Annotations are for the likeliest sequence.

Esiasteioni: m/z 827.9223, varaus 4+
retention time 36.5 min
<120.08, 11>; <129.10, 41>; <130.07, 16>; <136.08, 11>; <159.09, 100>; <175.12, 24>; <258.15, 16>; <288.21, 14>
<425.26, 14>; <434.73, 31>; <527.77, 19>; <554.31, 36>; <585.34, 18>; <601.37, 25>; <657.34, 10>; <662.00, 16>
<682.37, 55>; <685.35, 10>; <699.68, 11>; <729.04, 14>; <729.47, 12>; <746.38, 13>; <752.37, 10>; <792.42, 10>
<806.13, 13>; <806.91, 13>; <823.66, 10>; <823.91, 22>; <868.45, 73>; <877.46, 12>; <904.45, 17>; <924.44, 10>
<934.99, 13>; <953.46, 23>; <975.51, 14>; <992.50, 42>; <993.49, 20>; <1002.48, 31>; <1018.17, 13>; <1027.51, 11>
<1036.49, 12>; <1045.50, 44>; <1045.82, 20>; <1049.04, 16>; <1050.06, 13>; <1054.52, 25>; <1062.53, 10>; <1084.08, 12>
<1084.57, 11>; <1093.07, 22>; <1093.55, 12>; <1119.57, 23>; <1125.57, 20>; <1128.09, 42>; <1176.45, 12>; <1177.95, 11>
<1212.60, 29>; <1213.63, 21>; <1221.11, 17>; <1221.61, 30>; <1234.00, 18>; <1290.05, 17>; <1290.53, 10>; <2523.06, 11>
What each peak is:
mz,ion
175.12,y1
288.21,y2
425.26,y3
554.31,y4
682.37,y5
868.45,y6
434.73,y6^2
1054.52,y7
527.77,y7^2
1125.57,y8
1212.60,y9
258.15,b3
934.99,b16^2
992.50,b17^2
662.00,b17^3
1049.04,b18^2
699.68,b18^3
1128.09,b20^2
1221.11,b21^2
1045.50,b26^3
1036.49,y7-H2O
1119.57,b20-NH3^2
823.66,p-NH3^4
136.08,imm. Y
159.09,imm. W
823.91,p-NH3^4 M+1
1221.61,b21^2 M+1
Proposed sequence: SGLELVQHRYEKEDLADISAWWQEHLR (confidence 0.90)
PTMs: none
Chemical formula: C148H222N42O45
Precursor error: +6.8 ppm
Matched intensity: 57%
Bond coverage: 12 of 26
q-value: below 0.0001
Measured neutral mass: 3307.660 Da

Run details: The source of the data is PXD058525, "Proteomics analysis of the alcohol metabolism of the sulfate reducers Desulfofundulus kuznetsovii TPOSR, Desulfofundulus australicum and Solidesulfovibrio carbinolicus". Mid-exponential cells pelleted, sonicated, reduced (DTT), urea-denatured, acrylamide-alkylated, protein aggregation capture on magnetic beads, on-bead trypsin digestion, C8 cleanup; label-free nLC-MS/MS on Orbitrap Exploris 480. Sample details: material: cells; genotype: wild type; treatment: electron donor: ethanol; dose: 20 mM; medium: sulfate basal medium with cobalt and vitamin B12; time: mid-exponential phase. Protease used: trypsin. Instrument = Orbitrap Exploris 480; fragmentation = HCD.